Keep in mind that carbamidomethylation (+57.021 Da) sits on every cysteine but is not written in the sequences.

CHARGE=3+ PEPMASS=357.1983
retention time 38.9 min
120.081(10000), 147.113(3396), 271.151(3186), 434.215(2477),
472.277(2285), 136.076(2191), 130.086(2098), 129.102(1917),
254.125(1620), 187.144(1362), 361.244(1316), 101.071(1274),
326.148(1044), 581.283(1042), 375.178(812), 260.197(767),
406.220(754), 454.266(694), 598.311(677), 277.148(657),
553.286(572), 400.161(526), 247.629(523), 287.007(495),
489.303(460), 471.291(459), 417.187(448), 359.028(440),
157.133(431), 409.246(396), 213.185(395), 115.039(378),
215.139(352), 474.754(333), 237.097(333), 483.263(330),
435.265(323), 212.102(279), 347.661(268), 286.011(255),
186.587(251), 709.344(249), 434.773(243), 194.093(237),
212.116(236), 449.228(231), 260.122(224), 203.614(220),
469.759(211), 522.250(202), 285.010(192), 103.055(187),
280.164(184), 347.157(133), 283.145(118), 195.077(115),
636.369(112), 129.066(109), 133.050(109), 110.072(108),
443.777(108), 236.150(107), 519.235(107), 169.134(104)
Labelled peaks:
101.071 Q immonium
120.081 F immonium
129.102 y1-H2O
130.086 y1-NH3
136.076 Y immonium
147.113 y1
187.144 internal-TI-CO
215.139 internal-TI
236.150 y4-H2O 2+
254.125 b2-NH3
260.197 y2
271.151 b2
361.244 y3
406.220 a3
417.187 b3-NH3
434.215 b3
469.759 y7-NH3 2+
471.291 y4-H2O
472.277 y4-NH3
489.303 y4
553.286 a4
581.283 b4
636.369 y5
709.344 b5
Ranking:
1) NRYFQTIK [near certain]
Molecular formula: C49H76N14O13 | Mass error: +1.3 ppm | Matched intensity: 75% | Bond coverage: 6 of 7 | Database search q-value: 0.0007 | Protein's organism: Mus musculus | Neutral mass: 1068.573 Da | Order not shown by the fragments: N1-R2

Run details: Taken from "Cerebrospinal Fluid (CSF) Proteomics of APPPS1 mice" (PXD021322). The sample under study is from Mus musculus. Experimental condition: material: cerebrospinal fluid; time: adult. Peptides were generated by digestion with trypsin. MS/MS on Q Exactive, fragmentation by HCD.